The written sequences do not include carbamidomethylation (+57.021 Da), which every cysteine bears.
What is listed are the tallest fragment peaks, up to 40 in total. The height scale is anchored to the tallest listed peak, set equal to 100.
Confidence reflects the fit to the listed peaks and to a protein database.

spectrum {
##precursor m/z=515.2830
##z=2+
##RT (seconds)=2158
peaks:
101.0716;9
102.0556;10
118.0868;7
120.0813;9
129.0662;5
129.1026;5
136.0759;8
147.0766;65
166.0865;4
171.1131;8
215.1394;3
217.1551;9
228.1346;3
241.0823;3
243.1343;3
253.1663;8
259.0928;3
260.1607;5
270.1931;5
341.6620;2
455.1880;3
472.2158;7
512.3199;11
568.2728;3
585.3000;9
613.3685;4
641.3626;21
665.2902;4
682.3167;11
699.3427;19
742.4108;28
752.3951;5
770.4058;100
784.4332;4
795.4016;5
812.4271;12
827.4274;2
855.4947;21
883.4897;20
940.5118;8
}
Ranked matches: {"LRIEEELGA": 0.99}
Formula: C44H76N12O16 | Calculated monoisotopic mass: 1028.5502 Da | Share of listed intensity explained: 71% | Backbone bonds with an ion: 6 of 8 | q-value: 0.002 | Measured neutral mass: 1028.551 Da | Peptide ends: one end was not made by the enzyme | Residues the ladder does not order: L1-R2, I3-E4
Ions assigned:
- y2, 147.0766
- y3, 260.1607
- b2, 270.1931
- b4, 512.3199
- b5, 641.3626
- b6, 770.4058
- b7, 883.4897
- b8, 940.5118
- y2-H2O, 129.0662
- b2-NH3, 253.1663
- b6-H2O, 752.3951
- a5, 613.3685
- a6, 742.4108
- a7, 855.4947
- int LG, 171.1131
- int IE-CO, 215.1394
- int EE-H2O, 241.0823
- int IE, 243.1343
- int EE, 259.0928
- imm E, 102.0556

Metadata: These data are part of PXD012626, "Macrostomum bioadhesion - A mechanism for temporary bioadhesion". The biological source of the sample is Macrostomum lignano. The sample: strain: DV1; material: tail tissue; extract: deglycosylated. The protease used was Lys-N. Run on Q Exactive, fragmented with HCD.